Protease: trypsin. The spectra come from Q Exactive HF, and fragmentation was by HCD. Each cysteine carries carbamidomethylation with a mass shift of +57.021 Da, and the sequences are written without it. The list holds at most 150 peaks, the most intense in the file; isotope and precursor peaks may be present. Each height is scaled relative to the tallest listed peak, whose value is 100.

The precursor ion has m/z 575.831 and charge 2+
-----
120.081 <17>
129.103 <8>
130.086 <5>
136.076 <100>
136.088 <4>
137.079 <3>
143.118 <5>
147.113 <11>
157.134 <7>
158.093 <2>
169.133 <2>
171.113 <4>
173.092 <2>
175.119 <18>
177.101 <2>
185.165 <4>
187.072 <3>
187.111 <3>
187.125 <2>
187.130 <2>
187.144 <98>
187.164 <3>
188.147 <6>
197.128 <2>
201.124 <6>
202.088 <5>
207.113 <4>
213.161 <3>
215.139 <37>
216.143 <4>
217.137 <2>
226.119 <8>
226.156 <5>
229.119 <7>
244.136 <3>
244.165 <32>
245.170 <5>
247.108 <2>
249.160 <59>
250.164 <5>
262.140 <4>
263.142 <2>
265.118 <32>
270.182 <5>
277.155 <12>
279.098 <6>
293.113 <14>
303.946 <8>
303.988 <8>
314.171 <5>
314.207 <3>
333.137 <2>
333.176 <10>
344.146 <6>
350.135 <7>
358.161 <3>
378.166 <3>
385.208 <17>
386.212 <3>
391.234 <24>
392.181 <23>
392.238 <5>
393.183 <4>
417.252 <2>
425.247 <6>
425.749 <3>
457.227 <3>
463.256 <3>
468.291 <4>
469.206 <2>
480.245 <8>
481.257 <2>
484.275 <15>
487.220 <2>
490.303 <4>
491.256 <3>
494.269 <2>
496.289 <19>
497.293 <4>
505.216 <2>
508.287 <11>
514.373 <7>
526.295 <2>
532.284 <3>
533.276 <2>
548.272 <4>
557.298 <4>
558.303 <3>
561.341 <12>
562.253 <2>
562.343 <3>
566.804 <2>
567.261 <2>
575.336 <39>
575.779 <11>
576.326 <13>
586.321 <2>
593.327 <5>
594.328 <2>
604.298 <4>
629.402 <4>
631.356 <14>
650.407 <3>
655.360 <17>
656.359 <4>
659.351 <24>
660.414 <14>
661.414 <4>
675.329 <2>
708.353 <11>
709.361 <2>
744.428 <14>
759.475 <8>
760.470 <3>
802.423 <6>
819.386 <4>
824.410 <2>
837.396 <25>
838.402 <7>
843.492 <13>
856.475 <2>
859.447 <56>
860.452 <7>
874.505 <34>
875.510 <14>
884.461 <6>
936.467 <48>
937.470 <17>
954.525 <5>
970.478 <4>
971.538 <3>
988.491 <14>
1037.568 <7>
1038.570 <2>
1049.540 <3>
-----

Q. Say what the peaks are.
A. imm(F) = 120.081; y1-H2O = 129.103; y1-NH3 = 130.086; imm(Y) = 136.076; imm(Y) isotope = 137.079; y1 = 147.113; y2-H2O = 226.156; y2 = 244.165; y2 isotope = 245.170; a2 = 249.160; a2 isotope = 250.164; internal VVA = 270.182; b2 = 277.155; internal DVV = 314.171; internal YDV = 378.166; internal DVVA = 385.208; internal DVVA isotope = 386.212; y3 = 391.234; b3 = 392.181; y3 isotope = 392.238; b3 isotope = 393.183; internal VAVF = 417.252; y4 = 490.303; y5 = 561.341; y5 isotope = 562.343; y6 = 660.414; y6 isotope = 661.414; y7 = 759.475; y8 = 874.505; y8 isotope = 875.510; y9 = 1037.568; y9 isotope = 1038.570

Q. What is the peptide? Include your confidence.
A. LYDVVAVFPK
Confidence: 0.99
Likely interfering peptide: TLVEDLFADK, charge 2, m/z 575.81; its peaks: b2 = 215.139; y2 = 262.140; b3 = 314.207; y3 = 333.176; y4 = 480.245; y5 = 593.327; y6 = 708.353; y7 = 837.396; y8 = 936.467